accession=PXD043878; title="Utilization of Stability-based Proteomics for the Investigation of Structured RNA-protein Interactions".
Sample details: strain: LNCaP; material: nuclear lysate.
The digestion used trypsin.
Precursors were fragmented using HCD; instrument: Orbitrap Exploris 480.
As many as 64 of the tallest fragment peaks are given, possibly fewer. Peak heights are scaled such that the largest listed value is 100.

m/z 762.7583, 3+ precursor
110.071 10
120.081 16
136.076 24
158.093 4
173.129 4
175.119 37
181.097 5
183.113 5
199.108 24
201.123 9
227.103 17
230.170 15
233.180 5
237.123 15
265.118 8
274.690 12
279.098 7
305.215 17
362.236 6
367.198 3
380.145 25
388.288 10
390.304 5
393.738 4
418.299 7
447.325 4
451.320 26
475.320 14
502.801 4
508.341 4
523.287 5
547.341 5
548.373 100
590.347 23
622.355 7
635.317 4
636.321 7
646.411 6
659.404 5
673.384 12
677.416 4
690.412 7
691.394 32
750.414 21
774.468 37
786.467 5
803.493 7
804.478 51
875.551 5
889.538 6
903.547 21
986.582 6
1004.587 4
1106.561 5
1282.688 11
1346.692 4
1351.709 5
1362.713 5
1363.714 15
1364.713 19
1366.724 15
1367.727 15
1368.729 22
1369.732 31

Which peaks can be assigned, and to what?
  451.32 y1 +K(tmtpro)
  548.37 y2 +P
  274.69 y2 2+
  677.42 y3 +E
  774.47 y4 +P
  362.24 b1 +(tmtpro)-G
  475.32 b2 +I
  590.35 b3 +N(deam)
  691.39 b4 +T
  804.48 b5 +L
  903.55 b6 +V
  1004.59 b7 +T
  1282.69 b9 +YD
  659.40 y3-H2O
  673.38 b4-H2O
  786.47 b5-H2O
  986.58 b7-H2O
  447.33 a2
  875.55 a6
  173.13 int(VT-CO)
  183.11 int(VT-H2O)
  199.11 int(PE-CO)
  201.12 int(VT)
  227.10 int(PE)
  237.12 int(TY-CO)
  265.12 int(TY)
  279.10 int(YD)
  380.15 int(TYD)
  136.08 immonium Y
  305.22 tag ion

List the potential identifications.
* (tmtpro)-GIN(deam)TLVTYDMVPEPK(tmtpro) (almost certain, 99%)